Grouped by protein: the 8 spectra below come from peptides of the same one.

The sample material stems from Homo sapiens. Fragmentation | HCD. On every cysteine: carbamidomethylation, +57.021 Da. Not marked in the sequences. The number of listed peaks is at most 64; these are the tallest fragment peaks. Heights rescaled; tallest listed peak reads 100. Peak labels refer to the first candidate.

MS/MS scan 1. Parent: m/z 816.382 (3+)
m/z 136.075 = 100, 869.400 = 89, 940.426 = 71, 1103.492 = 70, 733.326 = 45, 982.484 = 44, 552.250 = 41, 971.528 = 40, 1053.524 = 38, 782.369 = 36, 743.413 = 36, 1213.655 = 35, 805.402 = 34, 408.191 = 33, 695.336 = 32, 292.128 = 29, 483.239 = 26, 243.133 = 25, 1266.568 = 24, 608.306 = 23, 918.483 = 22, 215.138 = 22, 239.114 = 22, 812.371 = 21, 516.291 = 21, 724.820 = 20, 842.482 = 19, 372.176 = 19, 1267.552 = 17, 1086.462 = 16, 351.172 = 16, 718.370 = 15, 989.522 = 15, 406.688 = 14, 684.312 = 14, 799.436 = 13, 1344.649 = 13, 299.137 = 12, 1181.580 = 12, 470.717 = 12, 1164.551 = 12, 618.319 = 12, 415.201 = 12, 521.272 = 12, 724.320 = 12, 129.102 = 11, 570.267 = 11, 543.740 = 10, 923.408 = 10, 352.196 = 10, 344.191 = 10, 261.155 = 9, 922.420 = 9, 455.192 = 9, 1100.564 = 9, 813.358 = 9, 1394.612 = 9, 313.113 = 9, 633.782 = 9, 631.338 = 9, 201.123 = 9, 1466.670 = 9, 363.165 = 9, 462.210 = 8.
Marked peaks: y1-H2O+ (129.102), Y immonium (136.075), internal-LS (201.123), internal-TL (215.138), b2+ (239.114), y2+ (261.155), internal-QY (292.128), y3-CH4SO+ (344.191), b3+ (352.196), internal-YQA (363.165), b7++ (406.688), y3+ (408.191), internal-QYY (455.192), b8++ (470.717), b4+ (483.239), y4+ (521.272), b9-NH3++ (543.740), b9++ (552.250), b5+ (570.267), y5+ (608.306), y6-CH4SO+ (631.338), b10++ (633.782), b6+ (684.312), y6+ (695.336), y7-CH4SO+ (718.370), b12-H2O++ (724.320), b12-NH3++ (724.820), b12++ (733.326), y7+ (782.369), y8-CH4SO+ (805.402), b7+ (812.371), y8+ (869.400), y9-CH4SO+ (918.483), b8-H2O+ (922.420), b8-NH3+ (923.408), b8+ (940.426), y9+ (982.484), y10-CH4SO+ (989.522), y10+ (1053.524), b9-NH3+ (1086.462), b9+ (1103.492), y11-NH3+ (1164.551), y11+ (1181.580), y12+ (1344.649), b11+ (1394.612)
Proposed peptide: HTLMSNQQYYQALSSSSIM(ox)NK [very high, 99%]

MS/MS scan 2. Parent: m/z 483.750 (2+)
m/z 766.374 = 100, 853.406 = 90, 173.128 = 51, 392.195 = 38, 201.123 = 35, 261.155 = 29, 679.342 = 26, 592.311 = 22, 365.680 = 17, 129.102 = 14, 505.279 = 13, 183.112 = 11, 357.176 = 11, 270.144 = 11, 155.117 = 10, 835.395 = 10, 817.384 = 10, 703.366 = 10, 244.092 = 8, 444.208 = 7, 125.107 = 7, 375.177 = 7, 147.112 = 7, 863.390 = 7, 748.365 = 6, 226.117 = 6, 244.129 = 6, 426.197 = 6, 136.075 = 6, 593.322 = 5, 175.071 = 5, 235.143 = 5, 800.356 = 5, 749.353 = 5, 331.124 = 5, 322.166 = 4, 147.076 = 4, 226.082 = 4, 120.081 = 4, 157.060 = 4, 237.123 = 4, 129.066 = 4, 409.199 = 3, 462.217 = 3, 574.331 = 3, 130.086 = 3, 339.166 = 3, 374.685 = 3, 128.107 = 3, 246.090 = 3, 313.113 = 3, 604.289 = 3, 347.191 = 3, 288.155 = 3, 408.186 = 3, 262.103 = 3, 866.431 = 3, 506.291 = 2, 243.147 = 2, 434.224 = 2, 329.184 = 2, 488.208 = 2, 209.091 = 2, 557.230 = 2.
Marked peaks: y1-H2O+ (129.102), y1-NH3+ (130.086), internal-SS-CO (147.076), y1+ (147.112), internal-SS-H2O (157.060), a2+ (173.128), internal-SS (175.071), b2-H2O+ (183.112), b2+ (201.123), y2-H2O+ (243.147), internal-SSS-H2O (244.092), y2-NH3+ (244.129), internal-MN (246.090), y2+ (261.155), internal-SSS (262.103), b3-H2O+ (270.144), b3+ (288.155), b4-H2O+ (357.176), y7-H2O++ (374.685), y7-NH3++ (375.177), y3+ (392.195), a5+ (434.224), b5-H2O+ (444.208), b5+ (462.217), y4+ (505.279), y5+ (592.311), y6+ (679.342), y7-H2O+ (748.365), y7-NH3+ (749.353), y7+ (766.374), y8-H2O+ (835.395), y8+ (853.406)
Proposed peptide: LSSSSIMNK [very high, 99%]

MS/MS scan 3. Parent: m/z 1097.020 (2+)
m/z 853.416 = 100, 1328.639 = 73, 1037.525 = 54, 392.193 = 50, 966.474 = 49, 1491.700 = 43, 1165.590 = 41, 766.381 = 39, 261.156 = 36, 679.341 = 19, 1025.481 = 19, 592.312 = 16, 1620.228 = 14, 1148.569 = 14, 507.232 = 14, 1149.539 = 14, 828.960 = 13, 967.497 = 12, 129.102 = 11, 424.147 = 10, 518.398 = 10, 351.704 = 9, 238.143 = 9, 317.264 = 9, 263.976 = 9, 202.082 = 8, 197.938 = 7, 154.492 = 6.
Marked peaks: y1-H2O+ (129.102), internal-SN (202.082), y2+ (261.156), y3+ (392.193), y5+ (592.312), y6+ (679.341), y7+ (766.381), y8+ (853.416), y9+ (966.474), y10+ (1037.525), y11-NH3+ (1148.569), y11+ (1165.590), y12+ (1328.639), y13+ (1491.700)
Proposed peptide: LMSNQQYYQALSSSSIMNK [very high, 99%]

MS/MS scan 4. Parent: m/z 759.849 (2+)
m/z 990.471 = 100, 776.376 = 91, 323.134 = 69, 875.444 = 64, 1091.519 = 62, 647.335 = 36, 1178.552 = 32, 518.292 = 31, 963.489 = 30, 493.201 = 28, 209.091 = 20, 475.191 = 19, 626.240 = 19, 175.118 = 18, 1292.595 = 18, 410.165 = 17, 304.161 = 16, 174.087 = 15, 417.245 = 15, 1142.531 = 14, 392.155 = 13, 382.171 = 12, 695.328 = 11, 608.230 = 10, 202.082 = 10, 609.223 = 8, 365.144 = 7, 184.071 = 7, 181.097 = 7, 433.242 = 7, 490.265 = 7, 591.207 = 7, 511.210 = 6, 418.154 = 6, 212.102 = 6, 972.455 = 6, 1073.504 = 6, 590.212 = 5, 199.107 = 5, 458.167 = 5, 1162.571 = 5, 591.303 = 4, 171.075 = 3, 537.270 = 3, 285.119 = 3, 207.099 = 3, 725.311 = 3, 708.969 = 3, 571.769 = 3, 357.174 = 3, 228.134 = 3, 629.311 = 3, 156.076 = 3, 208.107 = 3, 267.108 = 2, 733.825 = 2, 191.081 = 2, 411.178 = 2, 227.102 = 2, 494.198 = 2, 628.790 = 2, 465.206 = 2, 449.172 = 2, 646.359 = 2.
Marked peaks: internal-NS-CO (174.087), y1+ (175.118), internal-NS-H2O (184.071), a2+ (199.107), internal-NS (202.082), b2-H2O+ (209.091), internal-PN (212.102), b2+ (227.102), y2+ (304.161), b3-H2O+ (323.134), b4-H2O+ (410.165), y3+ (417.245), internal-NSTD (418.154), b5-H2O+ (511.210), y4+ (518.292), b6-H2O+ (626.240), y5+ (647.335), y12++ (695.328), b7-H2O+ (725.311), y6+ (776.376), y7+ (875.444), y8-H2O+ (972.455), y8+ (990.471), y9-H2O+ (1073.504), y9+ (1091.519), y10+ (1178.552), y11+ (1292.595)
Proposed peptide: EPNSTDVEETLER [very high, 99%]

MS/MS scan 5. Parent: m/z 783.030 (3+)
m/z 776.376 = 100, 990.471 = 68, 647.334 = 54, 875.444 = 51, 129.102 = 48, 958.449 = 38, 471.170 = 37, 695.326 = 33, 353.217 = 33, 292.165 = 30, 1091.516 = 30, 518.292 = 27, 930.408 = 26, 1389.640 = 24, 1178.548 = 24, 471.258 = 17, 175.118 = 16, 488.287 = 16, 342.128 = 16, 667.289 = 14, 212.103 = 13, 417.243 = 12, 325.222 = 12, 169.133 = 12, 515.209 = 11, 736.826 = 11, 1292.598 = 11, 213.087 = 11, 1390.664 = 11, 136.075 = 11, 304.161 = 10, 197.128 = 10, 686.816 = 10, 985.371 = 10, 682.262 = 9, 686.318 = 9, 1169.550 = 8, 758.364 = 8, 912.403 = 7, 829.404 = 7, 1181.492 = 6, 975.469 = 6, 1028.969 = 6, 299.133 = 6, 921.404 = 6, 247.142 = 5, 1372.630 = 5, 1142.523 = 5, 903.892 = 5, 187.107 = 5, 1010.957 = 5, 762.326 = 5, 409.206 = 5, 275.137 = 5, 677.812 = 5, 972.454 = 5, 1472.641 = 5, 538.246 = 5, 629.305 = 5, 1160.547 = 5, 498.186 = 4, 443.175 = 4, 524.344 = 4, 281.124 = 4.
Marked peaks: Y immonium (136.075), internal-PV-CO (169.133), y1+ (175.118), internal-PV (197.128), internal-PN (212.103), internal-PD (213.087), b2-NH3+ (275.137), internal-PNS-H2O (281.124), b2+ (292.165), internal-PNS (299.133), y2+ (304.161), internal-KPV (325.222), internal-PDE (342.128), internal-PVPD (409.206), y3+ (417.243), internal-PDEE (471.170), b4-NH3+ (471.258), b4+ (488.287), internal-PNSTD (515.209), y4+ (518.292), internal-PVPDE (538.246), y5+ (647.334), internal-PVPDEE (667.289), internal-PDEEPN (682.262), y12-H2O++ (686.318), y12-NH3++ (686.816), y12++ (695.326), b13++ (736.826), y6-H2O+ (758.364), y6+ (776.376), b7+ (829.404), y7+ (875.444), y16-H2O++ (921.404), y16++ (930.408), b8+ (958.449), y8-H2O+ (972.454), y8+ (990.471), y9+ (1091.516), y10-H2O+ (1160.547), b10+ (1169.550), y10+ (1178.548), y11+ (1292.598), y12-NH3+ (1372.630), y12+ (1389.640), b13+ (1472.641)
Proposed peptide: YKPVPDEEPNSTDVEETLER [high, 90%]

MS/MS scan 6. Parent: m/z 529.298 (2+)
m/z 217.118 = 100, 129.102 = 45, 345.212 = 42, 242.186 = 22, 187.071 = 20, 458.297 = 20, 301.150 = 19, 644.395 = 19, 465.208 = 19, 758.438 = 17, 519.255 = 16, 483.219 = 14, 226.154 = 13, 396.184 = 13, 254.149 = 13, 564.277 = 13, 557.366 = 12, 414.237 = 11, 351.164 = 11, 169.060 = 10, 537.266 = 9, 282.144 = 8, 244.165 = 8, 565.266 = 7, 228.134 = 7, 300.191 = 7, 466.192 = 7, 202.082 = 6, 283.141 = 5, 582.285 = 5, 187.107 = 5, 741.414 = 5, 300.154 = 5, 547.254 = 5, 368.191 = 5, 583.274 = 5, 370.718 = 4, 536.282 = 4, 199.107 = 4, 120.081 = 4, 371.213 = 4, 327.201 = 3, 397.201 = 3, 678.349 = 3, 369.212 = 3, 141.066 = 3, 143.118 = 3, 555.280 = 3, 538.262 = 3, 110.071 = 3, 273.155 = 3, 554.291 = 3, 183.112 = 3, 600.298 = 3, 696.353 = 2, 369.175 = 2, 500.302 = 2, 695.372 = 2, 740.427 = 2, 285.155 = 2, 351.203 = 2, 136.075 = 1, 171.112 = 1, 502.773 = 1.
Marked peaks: internal-GL-CO (143.118), b2-H2O+ (169.060), internal-GL (171.112), b2+ (187.071), internal-SV (187.107), y2-H2O+ (199.107), internal-NS (202.082), y2+ (217.118), internal-KP (226.154), internal-LN (228.134), internal-IK (242.186), b3-H2O+ (282.144), internal-NSV-H2O (283.141), internal-GLN (285.155), b3+ (300.154), internal-SVI (300.191), internal-NSV (301.150), y3-H2O+ (327.201), y3+ (345.212), y7-H2O++ (370.718), y7-NH3++ (371.213), b4-H2O+ (396.184), internal-LNSV (414.237), y4+ (458.297), b5-H2O+ (483.219), y5+ (557.366), b6-H2O+ (582.285), b6-NH3+ (583.274), b6+ (600.298), y6+ (644.395), b7-H2O+ (695.372), b7-NH3+ (696.353), y7-H2O+ (740.427), y7-NH3+ (741.414), y7+ (758.438)
Proposed peptide: EGLNSVIKPT [very high, 99%]

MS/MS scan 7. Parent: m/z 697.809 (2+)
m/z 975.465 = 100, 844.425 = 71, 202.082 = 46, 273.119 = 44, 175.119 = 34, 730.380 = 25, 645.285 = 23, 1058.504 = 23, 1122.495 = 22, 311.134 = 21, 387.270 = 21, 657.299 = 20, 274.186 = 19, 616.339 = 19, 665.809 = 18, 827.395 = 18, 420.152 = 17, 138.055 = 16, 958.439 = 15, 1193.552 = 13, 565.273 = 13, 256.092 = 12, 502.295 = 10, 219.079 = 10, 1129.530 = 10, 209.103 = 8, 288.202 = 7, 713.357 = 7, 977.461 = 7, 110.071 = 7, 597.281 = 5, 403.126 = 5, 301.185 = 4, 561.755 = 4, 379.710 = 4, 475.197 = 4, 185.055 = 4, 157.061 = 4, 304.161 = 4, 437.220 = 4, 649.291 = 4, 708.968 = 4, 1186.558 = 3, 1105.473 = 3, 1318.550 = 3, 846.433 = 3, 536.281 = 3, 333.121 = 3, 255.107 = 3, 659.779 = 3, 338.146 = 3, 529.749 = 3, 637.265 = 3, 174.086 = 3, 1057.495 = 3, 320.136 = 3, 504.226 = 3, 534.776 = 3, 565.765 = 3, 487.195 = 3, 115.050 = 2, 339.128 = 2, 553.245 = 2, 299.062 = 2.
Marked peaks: a2+ (174.086), y1+ (175.119), b2-NH3+ (185.055), b2+ (202.082), internal-AM(ox) (219.079), b3-H2O+ (255.107), b3-NH3+ (256.092), b3+ (273.119), y2+ (274.186), internal-NAM(ox) (333.121), y3+ (387.270), b4-NH3+ (403.126), b4+ (420.152), b5-CH4SO+ (487.195), y4+ (502.295), y9-NH3++ (553.245), y9++ (561.755), y5+ (616.339), y11-H2O++ (645.285), p-CH4SO++ (665.809), y6-NH3+ (713.357), y6+ (730.380), y7-NH3+ (827.395), y7+ (844.425), y8-NH3+ (958.439), y8+ (975.465), y9-CH4SO+ (1058.504), y9-NH3+ (1105.473), y9+ (1122.495)
Proposed peptide: SNAM(ox)MNNNDLVR [very high, 99%]

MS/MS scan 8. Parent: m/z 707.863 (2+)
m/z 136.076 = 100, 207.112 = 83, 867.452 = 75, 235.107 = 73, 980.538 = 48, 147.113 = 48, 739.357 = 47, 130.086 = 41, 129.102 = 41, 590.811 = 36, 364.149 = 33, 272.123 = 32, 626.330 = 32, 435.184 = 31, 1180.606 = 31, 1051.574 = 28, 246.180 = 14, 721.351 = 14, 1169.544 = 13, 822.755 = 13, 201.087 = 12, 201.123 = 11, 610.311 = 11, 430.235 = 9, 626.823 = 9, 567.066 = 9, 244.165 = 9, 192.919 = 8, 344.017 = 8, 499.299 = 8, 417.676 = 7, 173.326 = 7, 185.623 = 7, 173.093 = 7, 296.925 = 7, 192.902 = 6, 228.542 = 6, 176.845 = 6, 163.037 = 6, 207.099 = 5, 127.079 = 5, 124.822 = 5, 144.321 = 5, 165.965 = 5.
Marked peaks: y1-H2O+ (129.102), y1-NH3+ (130.086), Y immonium (136.076), y1+ (147.113), internal-AE-CO (173.093), internal-AE (201.087), a2+ (207.112), b2+ (235.107), y2+ (246.180), internal-AEA (272.123), b3+ (364.149), b4+ (435.184), y10++ (590.811), y5+ (610.311), y11++ (626.330), y6-H2O+ (721.351), y6+ (739.357), y7+ (867.452), y8+ (980.538), y9+ (1051.574), b10+ (1169.544), y10+ (1180.606)
Proposed peptide: YAEALKENSYVK [very high, 99%]

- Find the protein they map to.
  Tropomodulin-1 (TMOD1, P28289).

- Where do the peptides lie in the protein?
  HTLMSNQQYYQALSSSSIMNK (138-158), LMSNQQYYQALSSSSIMNK (140-158), LSSSSIMNK (150-158), EGLNSVIKPT (159-168), YKPVPDEEPNSTDVEETLER (170-189), EPNSTDVEETLER (177-189), YAEALKENSYVK (216-227), SNAMMNNNDLVR (329-340).

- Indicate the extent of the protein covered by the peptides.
  Coverage: 75 of 359 residues, 21%.